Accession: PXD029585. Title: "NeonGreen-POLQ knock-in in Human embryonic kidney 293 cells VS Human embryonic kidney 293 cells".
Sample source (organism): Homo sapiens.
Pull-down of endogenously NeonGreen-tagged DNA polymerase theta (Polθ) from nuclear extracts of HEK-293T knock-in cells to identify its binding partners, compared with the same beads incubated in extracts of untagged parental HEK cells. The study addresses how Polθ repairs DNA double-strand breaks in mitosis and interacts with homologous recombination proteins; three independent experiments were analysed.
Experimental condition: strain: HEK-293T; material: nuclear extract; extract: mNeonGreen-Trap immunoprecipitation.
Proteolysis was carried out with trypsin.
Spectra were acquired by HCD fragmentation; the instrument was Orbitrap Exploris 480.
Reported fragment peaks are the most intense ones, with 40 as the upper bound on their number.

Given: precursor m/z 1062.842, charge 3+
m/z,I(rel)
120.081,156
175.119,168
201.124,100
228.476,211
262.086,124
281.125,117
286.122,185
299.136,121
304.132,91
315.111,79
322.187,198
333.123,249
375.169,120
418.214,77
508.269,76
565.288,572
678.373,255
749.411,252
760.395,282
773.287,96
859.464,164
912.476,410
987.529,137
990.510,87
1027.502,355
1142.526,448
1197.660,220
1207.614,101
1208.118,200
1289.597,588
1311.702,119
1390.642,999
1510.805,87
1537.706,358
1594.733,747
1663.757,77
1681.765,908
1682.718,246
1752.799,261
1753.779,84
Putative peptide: (ac)-MDPSNWSSFIFQGHAQNPLQVGAELQSR, 90%
Modified residues: acetylation on the N-terminus
Backbone bonds with an ion: 9 of 27
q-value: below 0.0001
Source protein: Isoform 3 of Myc-associated zinc finger protein (MAZ, P56270-3)
Position in protein: 1-28
Taxon: Homo sapiens
Order not shown by the fragments: M1-W6, S7-I10, F11-H14, A15-Q16, P18-L19, G22-S27
Explained peaks:
120.081 Imm-F
175.119 y1
281.125 int PSN-H2O
299.136 int PSN
760.395 y7
773.287 b6
859.464 y8
987.529 y9
990.510 y18++
1197.660 y11
1207.614 y22++
1208.118 y22++ isotope
1311.702 y12
1390.642 b25-NH3++
1510.805 y14